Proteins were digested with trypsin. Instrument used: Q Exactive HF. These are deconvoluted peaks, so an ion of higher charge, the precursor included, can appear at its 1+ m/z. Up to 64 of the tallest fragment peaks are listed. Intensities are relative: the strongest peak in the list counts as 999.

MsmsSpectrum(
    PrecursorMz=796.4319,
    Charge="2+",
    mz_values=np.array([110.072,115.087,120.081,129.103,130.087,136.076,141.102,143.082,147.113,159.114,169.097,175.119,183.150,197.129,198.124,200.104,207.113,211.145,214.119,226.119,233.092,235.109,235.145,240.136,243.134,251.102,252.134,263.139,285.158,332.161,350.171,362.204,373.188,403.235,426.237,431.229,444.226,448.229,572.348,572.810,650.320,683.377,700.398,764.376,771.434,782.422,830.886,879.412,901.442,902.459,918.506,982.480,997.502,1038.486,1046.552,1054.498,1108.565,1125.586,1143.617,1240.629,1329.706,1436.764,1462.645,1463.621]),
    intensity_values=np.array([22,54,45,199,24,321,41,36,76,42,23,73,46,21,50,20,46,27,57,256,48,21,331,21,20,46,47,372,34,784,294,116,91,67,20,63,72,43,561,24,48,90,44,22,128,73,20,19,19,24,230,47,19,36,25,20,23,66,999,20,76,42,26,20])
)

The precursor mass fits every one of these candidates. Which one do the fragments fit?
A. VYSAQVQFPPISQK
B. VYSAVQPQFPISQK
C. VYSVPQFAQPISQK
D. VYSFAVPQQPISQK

VYSVPQFAQPISQK, candidate C.

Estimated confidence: 90%
Peak identities: 120.08 = imm F; 129.10 = y1-H2O; 130.09 = y1-NH3; 136.08 = imm Y; 147.11 = y1; 183.15 = int(PI-CO); 197.13 = int(VP); 198.12 = int(PQ-CO); 200.10 = int(AQ); 211.15 = int(PI); 226.12 = int(PQ); 233.09 = int(YS-H2O); 235.15 = a2; 251.10 = int(YS); 263.14 = b2; 332.16 = b3-H2O; 350.17 = b3; 362.20 = y3; 373.19 = int(PQF); 426.24 = int(QPIS); 431.23 = b4-H2O; 444.23 = int(PQFA); 683.38 = y6-NH3; 700.40 = y6; 771.43 = y7; 918.51 = y8; 1143.62 = y10; 1329.71 = y12